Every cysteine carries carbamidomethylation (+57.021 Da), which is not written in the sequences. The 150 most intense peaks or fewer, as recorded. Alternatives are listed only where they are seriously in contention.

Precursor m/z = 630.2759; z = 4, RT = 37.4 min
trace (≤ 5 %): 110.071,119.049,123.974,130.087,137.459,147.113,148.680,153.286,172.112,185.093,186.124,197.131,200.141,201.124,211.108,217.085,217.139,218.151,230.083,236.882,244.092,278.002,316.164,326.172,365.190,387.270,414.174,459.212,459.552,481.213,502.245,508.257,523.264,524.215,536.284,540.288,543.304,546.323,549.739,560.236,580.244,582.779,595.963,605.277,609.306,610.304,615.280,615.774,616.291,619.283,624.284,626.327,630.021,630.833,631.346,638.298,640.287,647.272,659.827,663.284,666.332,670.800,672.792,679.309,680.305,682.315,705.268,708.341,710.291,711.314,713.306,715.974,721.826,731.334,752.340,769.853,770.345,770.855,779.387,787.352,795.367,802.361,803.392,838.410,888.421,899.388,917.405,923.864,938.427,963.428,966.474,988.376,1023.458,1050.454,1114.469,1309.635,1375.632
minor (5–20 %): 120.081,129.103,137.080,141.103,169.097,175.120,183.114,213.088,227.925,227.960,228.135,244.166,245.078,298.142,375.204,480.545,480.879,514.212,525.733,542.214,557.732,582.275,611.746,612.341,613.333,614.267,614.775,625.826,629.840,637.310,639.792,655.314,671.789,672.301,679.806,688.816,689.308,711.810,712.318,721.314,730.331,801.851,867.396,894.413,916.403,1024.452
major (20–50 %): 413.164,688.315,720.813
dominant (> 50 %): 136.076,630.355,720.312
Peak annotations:
  147.113 y1
  218.151 y2
  365.190 y3
  502.245 y4
  616.291 y5
  730.331 y6
  867.396 y7
  514.212 y8++
  1114.469 y9
  557.732 y9++
  614.267 y10++
  671.789 y11++
  720.312 y12++
  480.545 y12+++
  801.851 y13++
  923.864 y15++
  228.135 b2
  375.204 b3
  543.304 b5
  787.352 b7
  916.403 b8
  129.103 y1-H2O
  130.087 y1-NH3
  201.124 y2-NH3
  666.332 y6-CH4SO
  713.306 y6-NH3
  803.392 y7-CH4SO
  963.428 y8-CH4SO
  1050.454 y9-CH4SO
  525.733 y9-CH4SO++
  582.275 y10-CH4SO++
  605.277 y10-H2O++
  663.284 y11-NH3++
  688.315 y12-CH4SO++
  711.314 y12-H2O++
  711.810 y12-NH3++
  211.108 b2-NH3
  655.314 b6-NH3
  770.345 b7-NH3
  899.388 b8-NH3
  200.141 a2
  141.103 PA-CO internal
  169.097 PA internal
  185.093 PD-CO internal
  213.088 PD internal
  245.078 ED internal
  298.142 PAE internal
  316.164 FPA internal
  326.172 PDL internal
  542.214 PAEDE internal
  710.291 PDLSCH internal
  110.071 imm(H)
  120.081 imm(F)
  136.076 imm(Y)
  137.080 imm(Y) 13C
  480.879 y12+++ 13C
  481.213 y12+++ 13C2
  582.779 y10-CH4SO++ 13C
  614.775 y10++ 13C
  615.280 y10++ 13C2
  688.816 y12-CH4SO++ 13C
  712.318 y12-NH3++ 13C
  720.813 y12++ 13C
  721.314 y12++ 13C2
  731.334 y6 13C
  917.405 b8 13C
Likeliest peptide: LNFPAEDEYPDLSCHNNHM(+15.99)AK (prob. 99%)
Mods: oxidation on M19
Chemical formula: C107H156N30O37S2
Monoisotopic mass: 2517.0689 Da
Precursor error: +2.2 ppm
Share of listed intensity explained: 58%
Bonds covered: 18 of 20
Source protein: Creatine kinase B-type (Ckb, A0AAX6RTW3)
Organism: Heterocephalus glaber

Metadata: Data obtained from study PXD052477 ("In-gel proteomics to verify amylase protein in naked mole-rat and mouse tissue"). The study covers Mus musculus and Heterocephalus glaber. Digested with trypsin. Spectra were acquired by HCD fragmentation; the instrument was Orbitrap Exploris 480.